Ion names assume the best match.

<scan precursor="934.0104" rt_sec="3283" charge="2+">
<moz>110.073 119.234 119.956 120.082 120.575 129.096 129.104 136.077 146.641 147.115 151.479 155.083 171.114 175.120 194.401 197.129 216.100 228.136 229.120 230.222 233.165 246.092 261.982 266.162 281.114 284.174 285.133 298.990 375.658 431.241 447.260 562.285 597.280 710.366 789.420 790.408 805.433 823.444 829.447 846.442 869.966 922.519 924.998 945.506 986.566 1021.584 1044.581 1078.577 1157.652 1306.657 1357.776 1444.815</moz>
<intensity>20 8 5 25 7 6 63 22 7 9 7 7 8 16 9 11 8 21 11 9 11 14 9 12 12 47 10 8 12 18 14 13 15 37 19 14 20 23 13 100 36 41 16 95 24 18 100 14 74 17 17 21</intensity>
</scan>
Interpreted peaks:
110.073	imm H
120.082	imm F
129.104	y1-H2O
136.077	imm Y
147.115	y1
171.114	internal GL
228.136	internal GGL
266.162	y2-H2O
284.174	y2
431.241	y3
562.285	y4
597.280	b5
710.366	b6
789.420	y7
805.433	b7-H2O
823.444	b7
846.442	y8
869.966	y16(2+)
922.519	b8
924.998	parent-H2O(2+)
945.506	y9
1021.584	b9
1044.581	y10
1157.652	y11
1357.776	y13
1444.815	y14
Candidate: KMYSSILVVGGGLMFHK
Est. probability: 99%
Chemical formula: C86H139N21O21S2 | Monoisotopic mass: 1865.9896 Da | Precursor mass error: +8.9 ppm | Species: Homo sapiens | Observed mass: 1866.006 Da

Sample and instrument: Sample species: Homo sapiens. Digestion enzyme: trypsin. For these spectra the fragmentation method was HCD.